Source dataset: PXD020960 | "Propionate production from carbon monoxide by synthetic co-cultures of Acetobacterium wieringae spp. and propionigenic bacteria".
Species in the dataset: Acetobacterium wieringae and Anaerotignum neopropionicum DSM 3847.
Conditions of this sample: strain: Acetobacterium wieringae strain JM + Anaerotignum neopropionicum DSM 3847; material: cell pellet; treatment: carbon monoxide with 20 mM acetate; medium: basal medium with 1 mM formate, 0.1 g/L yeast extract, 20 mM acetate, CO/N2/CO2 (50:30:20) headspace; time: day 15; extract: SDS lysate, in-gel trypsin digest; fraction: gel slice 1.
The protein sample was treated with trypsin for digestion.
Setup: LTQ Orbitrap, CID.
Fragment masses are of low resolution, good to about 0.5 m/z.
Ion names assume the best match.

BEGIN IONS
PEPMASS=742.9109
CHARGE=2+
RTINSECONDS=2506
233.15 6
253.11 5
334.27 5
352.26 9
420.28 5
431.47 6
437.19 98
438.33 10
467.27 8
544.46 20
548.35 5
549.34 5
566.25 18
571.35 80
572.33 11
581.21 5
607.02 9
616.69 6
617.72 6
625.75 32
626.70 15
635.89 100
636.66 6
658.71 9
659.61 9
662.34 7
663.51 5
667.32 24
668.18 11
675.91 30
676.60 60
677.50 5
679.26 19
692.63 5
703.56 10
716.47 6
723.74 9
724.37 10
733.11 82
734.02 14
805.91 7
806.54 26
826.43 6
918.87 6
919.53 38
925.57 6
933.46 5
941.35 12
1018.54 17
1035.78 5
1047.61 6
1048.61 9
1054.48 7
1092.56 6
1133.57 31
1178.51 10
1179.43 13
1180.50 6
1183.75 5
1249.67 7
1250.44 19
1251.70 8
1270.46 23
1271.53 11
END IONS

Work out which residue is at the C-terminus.
K = lysine.

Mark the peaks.
635.89 -> y12++, 919.53 -> y9, 1133.57 -> y11, 806.54 -> y8, 1270.46 -> y12, 544.46 -> y6, 679.26 -> b6, 566.25 -> b5, 1018.54 -> y10, 941.35 -> b8, 1271.53 -> y12 iso1, 352.26 -> b3, 467.27 -> b4, 662.34 -> b6-NH3, 1054.48 -> b9, 826.43 -> b7, 692.63 -> y13++, 548.35 -> b5-H2O, 334.27 -> b3-H2O

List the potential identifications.
* TLHDVIFDIGGGIK: 99%

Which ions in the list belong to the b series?
b3, b4, b5, b6, b7, b8 and b9.

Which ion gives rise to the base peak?
Peak m/z 635.89 -> y12++: the last 12 residues (HDVIFDIGGGIK), charge 2+.